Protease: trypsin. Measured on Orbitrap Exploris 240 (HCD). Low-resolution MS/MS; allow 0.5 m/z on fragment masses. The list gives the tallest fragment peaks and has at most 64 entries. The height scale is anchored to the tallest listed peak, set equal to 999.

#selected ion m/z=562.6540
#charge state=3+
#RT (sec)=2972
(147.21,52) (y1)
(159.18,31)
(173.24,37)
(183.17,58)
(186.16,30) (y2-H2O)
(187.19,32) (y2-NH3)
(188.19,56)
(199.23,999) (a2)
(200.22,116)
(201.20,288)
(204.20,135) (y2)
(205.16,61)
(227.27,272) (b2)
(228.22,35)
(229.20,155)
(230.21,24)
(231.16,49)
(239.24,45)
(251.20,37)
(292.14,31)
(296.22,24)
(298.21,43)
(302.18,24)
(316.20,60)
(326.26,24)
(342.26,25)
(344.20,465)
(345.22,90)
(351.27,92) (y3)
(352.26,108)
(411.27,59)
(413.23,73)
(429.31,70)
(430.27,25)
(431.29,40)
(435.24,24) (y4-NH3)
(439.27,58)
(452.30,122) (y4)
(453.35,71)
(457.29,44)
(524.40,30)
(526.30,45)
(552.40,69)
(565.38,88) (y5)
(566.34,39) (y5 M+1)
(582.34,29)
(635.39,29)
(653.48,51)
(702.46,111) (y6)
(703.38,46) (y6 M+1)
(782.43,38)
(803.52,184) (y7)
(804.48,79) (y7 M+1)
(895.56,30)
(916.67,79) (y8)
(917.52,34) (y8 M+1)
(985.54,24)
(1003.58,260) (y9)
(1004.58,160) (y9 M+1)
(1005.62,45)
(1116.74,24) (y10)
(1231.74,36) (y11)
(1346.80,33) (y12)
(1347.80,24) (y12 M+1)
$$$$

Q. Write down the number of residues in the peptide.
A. It contains 15 residues.

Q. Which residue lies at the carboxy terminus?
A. K (lysine).

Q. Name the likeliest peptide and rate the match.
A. LILDDISITHLTFGK
Confidence: 99%